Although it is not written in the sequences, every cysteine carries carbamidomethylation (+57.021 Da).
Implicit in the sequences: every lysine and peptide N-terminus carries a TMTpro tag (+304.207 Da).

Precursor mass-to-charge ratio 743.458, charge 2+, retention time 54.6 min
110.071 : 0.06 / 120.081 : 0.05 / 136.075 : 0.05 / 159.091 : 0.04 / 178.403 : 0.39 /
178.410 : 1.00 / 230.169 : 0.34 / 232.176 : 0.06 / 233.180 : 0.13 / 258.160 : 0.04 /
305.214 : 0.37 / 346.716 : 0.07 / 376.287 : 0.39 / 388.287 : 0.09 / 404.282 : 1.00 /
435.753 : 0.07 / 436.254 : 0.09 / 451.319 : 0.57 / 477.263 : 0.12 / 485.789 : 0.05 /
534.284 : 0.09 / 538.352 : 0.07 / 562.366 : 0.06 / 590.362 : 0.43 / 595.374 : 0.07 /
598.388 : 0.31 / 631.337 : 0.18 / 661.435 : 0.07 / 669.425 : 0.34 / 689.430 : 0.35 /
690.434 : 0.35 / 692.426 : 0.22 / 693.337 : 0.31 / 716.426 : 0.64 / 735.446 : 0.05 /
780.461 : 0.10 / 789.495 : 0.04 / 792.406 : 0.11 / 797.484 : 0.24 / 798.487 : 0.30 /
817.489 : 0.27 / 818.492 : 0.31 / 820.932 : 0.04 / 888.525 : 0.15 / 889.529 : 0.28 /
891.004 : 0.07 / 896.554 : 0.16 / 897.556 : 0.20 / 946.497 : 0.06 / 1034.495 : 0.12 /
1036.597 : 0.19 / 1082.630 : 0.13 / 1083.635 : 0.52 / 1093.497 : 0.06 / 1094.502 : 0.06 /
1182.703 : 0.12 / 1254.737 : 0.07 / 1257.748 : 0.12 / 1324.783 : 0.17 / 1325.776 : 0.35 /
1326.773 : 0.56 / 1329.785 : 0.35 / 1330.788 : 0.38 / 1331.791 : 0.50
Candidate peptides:
1) VWVQAFK (confident)
Modifications: only the fixed ones
Backbone bonds with an ion: 6 of 6
Source protein: Lysosome-associated membrane glycoprotein 1 (LAMP1, P11279)
Precursor neutral mass: 1484.901 Da
Order not fixed by the main ion series: none
Interpreted peaks:
451.319 y1
598.388 y2
669.425 y3
797.484 y4
896.554 y5
1082.630 y6
404.282 b1
590.362 b2
689.430 b3
817.489 b4
888.525 b5
780.461 y4-NH3
376.287 a1
562.366 a2
661.435 a3
789.495 a4
120.081 imm(F)
159.091 imm(W)
305.214 whole tag

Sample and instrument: Organism(s): Homo sapiens. The protein sample was treated with trypsin for digestion. Instrument and fragmentation method: Orbitrap Fusion Lumos, HCD.